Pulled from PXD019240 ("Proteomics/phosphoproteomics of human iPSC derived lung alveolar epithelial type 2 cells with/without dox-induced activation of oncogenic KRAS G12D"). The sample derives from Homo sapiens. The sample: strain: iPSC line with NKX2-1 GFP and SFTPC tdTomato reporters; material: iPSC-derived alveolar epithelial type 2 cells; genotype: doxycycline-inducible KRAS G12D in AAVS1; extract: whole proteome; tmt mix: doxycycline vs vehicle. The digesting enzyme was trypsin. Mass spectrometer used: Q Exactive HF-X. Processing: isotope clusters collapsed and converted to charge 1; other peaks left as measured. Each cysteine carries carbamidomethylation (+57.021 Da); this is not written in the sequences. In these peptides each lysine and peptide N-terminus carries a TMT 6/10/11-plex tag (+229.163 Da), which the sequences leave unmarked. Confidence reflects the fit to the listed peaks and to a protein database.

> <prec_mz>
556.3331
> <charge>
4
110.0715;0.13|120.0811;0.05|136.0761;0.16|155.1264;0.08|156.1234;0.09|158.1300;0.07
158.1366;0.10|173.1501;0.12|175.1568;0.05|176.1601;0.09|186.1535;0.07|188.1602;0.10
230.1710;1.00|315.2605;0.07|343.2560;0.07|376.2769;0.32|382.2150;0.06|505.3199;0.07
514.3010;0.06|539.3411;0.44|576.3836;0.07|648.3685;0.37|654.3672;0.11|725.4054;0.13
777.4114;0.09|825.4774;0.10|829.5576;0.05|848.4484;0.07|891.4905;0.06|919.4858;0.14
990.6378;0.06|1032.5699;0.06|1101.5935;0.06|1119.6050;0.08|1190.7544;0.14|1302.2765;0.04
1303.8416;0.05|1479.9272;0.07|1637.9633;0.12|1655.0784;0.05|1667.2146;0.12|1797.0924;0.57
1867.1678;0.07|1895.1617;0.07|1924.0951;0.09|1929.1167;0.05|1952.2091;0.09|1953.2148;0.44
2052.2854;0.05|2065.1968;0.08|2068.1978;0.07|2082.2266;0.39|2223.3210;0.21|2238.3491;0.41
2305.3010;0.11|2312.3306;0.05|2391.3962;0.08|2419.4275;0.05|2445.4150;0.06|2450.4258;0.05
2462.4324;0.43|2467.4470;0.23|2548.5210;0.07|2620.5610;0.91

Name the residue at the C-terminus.
Lysine (K)

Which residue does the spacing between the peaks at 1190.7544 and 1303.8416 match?
It works out to 113.0872, which fits leucine or isoleucine (L/I) (residue mass 113.0841).

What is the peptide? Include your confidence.
RFDEAALSIQKEK (confidence 0.99)

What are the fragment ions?
  120.0811 Imm-F
  230.1710 intact tag
  376.2769 y1
  505.3199 y2
  648.3685 b3
  777.4114 b4
  848.4484 b5
  891.4905 a6
  919.4858 b6
  990.6378 y4
  1032.5699 b7
  1101.5935 b8-H2O
  1119.6050 b8
  1190.7544 y6
  1303.8416 y7